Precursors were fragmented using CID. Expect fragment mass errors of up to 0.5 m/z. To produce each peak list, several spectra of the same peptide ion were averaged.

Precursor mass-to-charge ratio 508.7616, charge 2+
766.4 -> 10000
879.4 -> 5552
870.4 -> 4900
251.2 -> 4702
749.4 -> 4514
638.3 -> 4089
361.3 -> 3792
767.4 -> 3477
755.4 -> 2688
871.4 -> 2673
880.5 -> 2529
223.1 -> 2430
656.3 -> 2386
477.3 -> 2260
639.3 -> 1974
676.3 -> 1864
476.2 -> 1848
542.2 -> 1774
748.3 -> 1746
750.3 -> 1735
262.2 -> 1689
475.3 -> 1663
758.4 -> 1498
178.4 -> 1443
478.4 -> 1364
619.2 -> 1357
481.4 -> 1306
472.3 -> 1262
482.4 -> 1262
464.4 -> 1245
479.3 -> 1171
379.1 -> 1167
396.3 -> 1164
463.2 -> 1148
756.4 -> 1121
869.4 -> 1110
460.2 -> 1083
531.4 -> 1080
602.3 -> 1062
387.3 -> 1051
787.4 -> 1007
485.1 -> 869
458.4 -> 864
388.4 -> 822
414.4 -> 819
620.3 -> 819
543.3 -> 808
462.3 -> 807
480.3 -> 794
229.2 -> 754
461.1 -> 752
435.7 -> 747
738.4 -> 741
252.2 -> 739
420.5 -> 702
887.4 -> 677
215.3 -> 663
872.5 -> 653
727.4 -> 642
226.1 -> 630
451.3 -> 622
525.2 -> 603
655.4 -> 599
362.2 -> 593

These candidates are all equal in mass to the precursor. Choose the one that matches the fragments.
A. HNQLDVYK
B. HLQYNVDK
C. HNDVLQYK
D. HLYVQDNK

B, namely HLQYNVDK. Tally of matched b and y ions: 5 for A, 13 for B, 4 for C and 9 for D.

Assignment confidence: very high
Labelled peaks:
- 223.1: a2
- 229.2: y4-H2O²⁺
- 251.2: b2
- 262.2: y2
- 361.3: y3
- 379.1: b3
- 435.7: b7²⁺
- 475.3: y4
- 525.2: b4-NH3
- 542.2: b4
- 543.3: b4 M+1
- 638.3: y5
- 656.3: b5
- 727.4: a6
- 738.4: b6-NH3
- 749.4: y6-NH3
- 750.3: y6-NH3 M+1
- 755.4: b6
- 756.4: b6 M+1
- 766.4: y6
- 767.4: y6 M+1
- 870.4: b7
- 871.4: b7 M+1
- 879.4: y7
- 880.5: y7 M+1